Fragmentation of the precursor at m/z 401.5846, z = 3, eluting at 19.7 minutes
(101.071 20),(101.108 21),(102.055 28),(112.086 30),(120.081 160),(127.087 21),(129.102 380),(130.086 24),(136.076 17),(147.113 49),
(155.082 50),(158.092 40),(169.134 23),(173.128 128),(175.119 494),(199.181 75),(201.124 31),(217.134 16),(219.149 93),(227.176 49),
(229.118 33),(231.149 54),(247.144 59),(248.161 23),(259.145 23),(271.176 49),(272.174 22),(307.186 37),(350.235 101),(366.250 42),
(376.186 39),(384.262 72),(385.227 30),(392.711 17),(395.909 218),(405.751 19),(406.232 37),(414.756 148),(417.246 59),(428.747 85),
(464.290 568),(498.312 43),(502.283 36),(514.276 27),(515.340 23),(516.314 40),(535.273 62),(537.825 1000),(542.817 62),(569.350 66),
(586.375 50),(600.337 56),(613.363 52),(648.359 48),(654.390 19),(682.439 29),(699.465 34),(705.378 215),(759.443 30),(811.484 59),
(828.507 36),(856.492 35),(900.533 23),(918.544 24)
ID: KFVEIALARR
Est. probability: 99%
Precursor mass error: +2.0 ppm; Cleavages seen: 7 of 9; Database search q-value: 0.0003; Precursor neutral mass: 1201.732 Da; Residues whose order the peaks leave open: L7-R9
Annotated peaks: {"537.825": "y9^2", "464.290": "y8^2", "175.119": "y1", "395.909": "precursor-17^3", "120.081": "imm. F", "414.756": "y7^2", "350.235": "y6^2", "219.149": "int(FV-28)", "569.350": "y5-17", "247.144": "int(FV)", "811.484": "y7-17", "600.337": "b5-17", "586.375": "y5", "498.312": "y4-17", "158.092": "y1-17", "376.186": "int(FVE)", "828.507": "y7", "699.465": "y6", "229.118": "int(VE)", "201.124": "int(VE-28)", "112.086": "imm. R-17", "385.227": "y3-17", "682.439": "y6-17", "102.055": "imm. E", "259.145": "b2-17", "515.340": "y4", "101.108": "a1", "405.751": "y7-18^2"}

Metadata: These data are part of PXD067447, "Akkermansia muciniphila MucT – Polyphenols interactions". Sample species: Akkermansia muciniphila ATCC BAA-835. The protease here was trypsin. Spectra from Orbitrap Exploris 480, fragmentation method HCD.